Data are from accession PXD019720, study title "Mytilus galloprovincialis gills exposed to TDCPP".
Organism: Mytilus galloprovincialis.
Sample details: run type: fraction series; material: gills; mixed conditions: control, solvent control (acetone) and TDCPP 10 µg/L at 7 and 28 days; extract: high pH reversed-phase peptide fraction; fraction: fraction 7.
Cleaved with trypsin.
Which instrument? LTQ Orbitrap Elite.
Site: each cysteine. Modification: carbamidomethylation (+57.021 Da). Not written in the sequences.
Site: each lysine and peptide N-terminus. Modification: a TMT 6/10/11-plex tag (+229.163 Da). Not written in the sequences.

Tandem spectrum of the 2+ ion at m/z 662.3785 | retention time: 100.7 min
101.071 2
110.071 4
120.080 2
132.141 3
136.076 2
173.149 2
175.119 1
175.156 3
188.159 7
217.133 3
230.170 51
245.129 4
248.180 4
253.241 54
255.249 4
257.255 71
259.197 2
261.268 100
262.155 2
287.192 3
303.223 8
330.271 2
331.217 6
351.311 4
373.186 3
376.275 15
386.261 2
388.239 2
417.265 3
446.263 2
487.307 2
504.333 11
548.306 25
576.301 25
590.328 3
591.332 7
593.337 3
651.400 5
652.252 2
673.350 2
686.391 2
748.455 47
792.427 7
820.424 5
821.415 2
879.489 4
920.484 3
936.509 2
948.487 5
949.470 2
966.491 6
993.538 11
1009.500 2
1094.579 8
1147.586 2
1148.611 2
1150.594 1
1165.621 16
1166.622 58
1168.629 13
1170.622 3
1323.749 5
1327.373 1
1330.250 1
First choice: TGGMPFQK (99%)
Modifications: only the fixed ones
Elemental formula: C54[13C]8H100N12[15N]2O15S
Theoretical neutral mass: 1322.7422 Da
Intensity explained: 38%
Backbone bonds with an ion: 7 of 7
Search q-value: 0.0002
Measured neutral mass: 1322.742 Da
Residues whose order the peaks leave open: none
Assigned peaks:
| m/z | ion |
|---|---|
| 376.28 | y(1) |
| 504.33 | y(2) |
| 651.40 | y(3) |
| 748.46 | y(4) |
| 879.49 | y(5) |
| 936.51 | y(6) |
| 993.54 | y(7) |
| 331.22 | b(1) |
| 388.24 | b(2) |
| 576.30 | b(4) |
| 673.35 | b(5) |
| 820.42 | b(6) |
| 948.49 | b(7) |
| 487.31 | y(2)-NH3 |
| 303.22 | a(1) |
| 417.27 | a(3) |
| 548.31 | a(4) |
| 792.43 | a(6) |
| 920.48 | a(7) |
| 1323.75 | precursor |
| 373.19 | internal PFQ |
| 101.07 | Imm-Q |
| 120.08 | Imm-F |
| 230.17 | tag ion |